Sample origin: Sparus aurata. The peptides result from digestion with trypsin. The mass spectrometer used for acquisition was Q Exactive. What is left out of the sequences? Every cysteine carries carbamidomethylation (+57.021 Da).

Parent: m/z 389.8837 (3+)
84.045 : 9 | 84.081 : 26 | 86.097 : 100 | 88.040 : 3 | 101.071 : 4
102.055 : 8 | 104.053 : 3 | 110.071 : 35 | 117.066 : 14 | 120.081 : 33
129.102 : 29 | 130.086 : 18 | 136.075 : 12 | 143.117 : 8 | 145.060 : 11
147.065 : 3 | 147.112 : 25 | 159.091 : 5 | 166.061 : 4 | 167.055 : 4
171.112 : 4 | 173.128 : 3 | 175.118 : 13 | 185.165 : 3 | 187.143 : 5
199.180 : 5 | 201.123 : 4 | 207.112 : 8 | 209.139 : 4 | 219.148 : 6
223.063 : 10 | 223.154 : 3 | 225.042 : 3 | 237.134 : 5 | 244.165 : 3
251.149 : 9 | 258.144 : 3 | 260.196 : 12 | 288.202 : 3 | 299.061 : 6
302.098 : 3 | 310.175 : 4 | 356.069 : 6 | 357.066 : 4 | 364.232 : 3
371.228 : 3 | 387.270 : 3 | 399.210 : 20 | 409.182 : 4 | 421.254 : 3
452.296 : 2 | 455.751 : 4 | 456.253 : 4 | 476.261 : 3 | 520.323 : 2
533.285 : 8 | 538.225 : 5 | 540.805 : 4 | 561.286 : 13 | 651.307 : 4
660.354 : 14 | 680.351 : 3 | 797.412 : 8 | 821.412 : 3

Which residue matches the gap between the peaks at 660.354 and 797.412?
Gap 137.058: histidine (H), residue mass 137.059.

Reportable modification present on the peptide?
No, none to report.

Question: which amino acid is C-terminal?
Lysine (K).

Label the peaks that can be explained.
{"imm(L/I)": 86.097, "imm(H)": 110.071, "y1-H2O": 129.102, "imm(K-NH3)": 84.081, "y1": 147.112, "y7++": 399.210, "y1-NH3": 130.086, "a2": 117.066, "y6": 660.354, "y5": 561.286, "y2": 260.196, "b2": 145.060, "imm(E-H2O)": 84.045, "internal IH": 251.149, "imm(E)": 102.055, "y7": 797.412, "internal GL-CO": 143.117, "internal HV": 237.134, "y8++ isotope": 456.253, "y10++": 540.805, "y8++": 455.751, "internal GL": 171.112, "internal HV-CO": 209.139, "internal HVGD": 409.182, "internal GDE": 302.098, "internal GLIH": 421.254, "b3": 258.144, "imm(D)": 88.040, "internal LIH": 364.232, "b4": 371.228, "internal IH-CO": 223.154}

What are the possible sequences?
{"SGLIHVGDELK": "high"}